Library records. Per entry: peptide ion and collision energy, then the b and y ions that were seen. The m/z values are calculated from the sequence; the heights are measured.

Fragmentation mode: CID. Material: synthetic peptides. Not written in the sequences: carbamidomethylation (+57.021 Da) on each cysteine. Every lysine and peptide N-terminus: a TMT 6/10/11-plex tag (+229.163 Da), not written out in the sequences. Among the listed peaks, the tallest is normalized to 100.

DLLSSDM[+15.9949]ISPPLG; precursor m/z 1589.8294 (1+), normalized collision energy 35
1514.797 = 26 [b12]; 1401.713 = 1 [b11]; 1304.661 = 4 [b10]; 1245.640 = 1 [y12]; 1207.608 = 100 [b9]; 1120.576 = 43 [b8]; 1007.492 = 27 [b7]; 860.456 = 64 [b6];
745.429 = 6 [b5]; 658.397 = 7 [b4]; 571.365 = 11 [b3]; 458.281 = 3 [b2]

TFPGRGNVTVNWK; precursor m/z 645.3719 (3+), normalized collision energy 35
1372.753 = 8 [b11]; 1258.711 = 8 [b10]; 1159.642 = 8 [b9]; 1146.647 = 15 [y8]; 1058.594 = 4 [b8]; 975.582 = 8 [y6]; 876.514 = 42 [y5]; 845.483 = 4 [b6];
802.449 = 88 [y12^2]; 788.462 = 27 [b5]; 779.920 = 31 [b12^2]; 775.466 = 46 [y4]; 728.915 = 92 [y11^2]; 686.880 = 88 [b11^2]; 680.388 = 8 [y10^2]; 676.398 = 100 [y3];
651.878 = 4 [y9^2]; 632.361 = 27 [b4]; 629.859 = 35 [b10^2]; 580.325 = 42 [b9^2]; 575.339 = 8 [b3]; 562.355 = 85 [y2]; 545.316 = 8 [y7^2]; 529.801 = 23 [b8^2];
480.267 = 12 [b7^2]; 478.286 = 54 [b2]; 423.245 = 4 [b6^2]; 394.734 = 15 [b5^2]; 376.276 = 62 [y1]; 331.218 = 23 [b1]

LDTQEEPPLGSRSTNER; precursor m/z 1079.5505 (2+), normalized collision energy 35
1983.982 = 9 [b16]; 1854.939 = 2 [b15]; 1700.820 = 7 [y15]; 1552.817 = 3 [b12]; 1471.714 = 1 [y13]; 1342.671 = 7 [y12]; 1309.684 = 2 [b10]; 1252.662 = 2 [b9];
1213.628 = 47 [y11]; 1042.525 = 2 [b7]; 1019.523 = 1 [y9]; 992.495 = 13 [b16^2]; 945.473 = 67 [b6]; 927.973 = 7 [b15^2]; 908.427 = 5 [y16^2]; 906.439 = 2 [y8];
850.914 = 100 [y15^2]; 820.428 = 1 [b13^2]; 816.430 = 20 [b5]; 687.387 = 5 [b4]; 671.839 = 2 [y12^2]; 607.318 = 13 [y11^2]; 606.284 = 4 [y5]; 559.329 = 2 [b3];
519.252 = 1 [y4]; 458.281 = 14 [b2]; 343.254 = 2 [b1]

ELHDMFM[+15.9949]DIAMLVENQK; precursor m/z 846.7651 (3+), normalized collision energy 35
1579.716 = 1 [b11]; 1536.796 = 1 [y11]; 1448.675 = 3 [b10]; 1377.638 = 1 [b9]; 1264.554 = 1 [b8]; 1161.650 = 5 [y8]; 1149.527 = 3 [b7]; 1090.613 = 12 [y7];
1082.010 = 45 [b16^2]; 1033.999 = 3 [y15^2]; 1017.980 = 25 [b15^2]; 960.959 = 81 [b14^2]; 959.572 = 19 [y6]; 896.438 = 31 [b13^2]; 846.904 = 5 [b12^2]; 790.361 = 48 [b11^2];
768.902 = 3 [y11^2]; 747.420 = 40 [y4]; 724.383 = 100 [b4]; 689.323 = 43 [b9^2]; 632.781 = 47 [b8^2]; 618.377 = 29 [y3]; 609.356 = 3 [b3]; 581.329 = 3 [y8^2];
575.267 = 6 [b7^2]; 504.334 = 10 [y2]; 480.290 = 1 [y6^2]; 472.297 = 22 [b2]; 376.276 = 32 [y1]; 362.695 = 1 [b4^2]; 359.213 = 22 [b1]

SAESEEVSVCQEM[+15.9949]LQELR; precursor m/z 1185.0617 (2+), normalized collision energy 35
1981.884 = 4 [y16]; 1952.878 = 4 [b15]; 1852.842 = 12 [y15]; 1824.819 = 3 [b14]; 1765.810 = 4 [y14]; 1711.735 = 7 [b13]; 1636.767 = 12 [y13]; 1564.700 = 32 [b12];
1507.724 = 21 [y12]; 1435.657 = 12 [b11]; 1408.656 = 49 [y11]; 1321.624 = 12 [y10]; 1307.599 = 14 [b10]; 1222.555 = 34 [y9]; 1147.568 = 26 [b9]; 1062.525 = 8 [y8];
1048.500 = 38 [b8]; 961.468 = 100 [b7]; 934.466 = 10 [y7]; 862.399 = 95 [b6]; 805.424 = 11 [y6]; 733.357 = 42 [b5]; 704.832 = 7 [y11^2]; 658.388 = 14 [y5];
604.314 = 14 [b4]; 545.304 = 8 [y4]; 517.282 = 33 [b3]; 417.246 = 5 [y3]; 388.239 = 7 [b2]

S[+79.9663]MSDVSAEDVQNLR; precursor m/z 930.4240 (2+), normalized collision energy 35
1685.729 = 9 [b13]; 1572.645 = 3 [b12]; 1463.679 = 21 [y13]; 1458.602 = 5 [b11]; 1332.639 = 15 [y12]; 1330.544 = 9 [b10]; 1245.607 = 15 [y11]; 1231.475 = 36 [b9];
1130.580 = 83 [y10]; 1116.448 = 15 [b8]; 1031.512 = 57 [y9]; 987.406 = 7 [b7]; 944.480 = 16 [y8]; 916.368 = 2 [b6]; 873.442 = 44 [y7]; 829.336 = 27 [b5];
744.400 = 32 [y6]; 732.343 = 7 [y13^2]; 730.268 = 40 [b4]; 666.823 = 4 [y12^2]; 629.373 = 100 [y5]; 615.241 = 3 [b3]; 565.794 = 1 [y10^2]; 530.305 = 12 [y4];
528.209 = 1 [b2]; 516.259 = 3 [y9^2]; 472.743 = 2 [y8^2]; 402.246 = 7 [y3]; 397.169 = 6 [b1]; 288.203 = 2 [y2]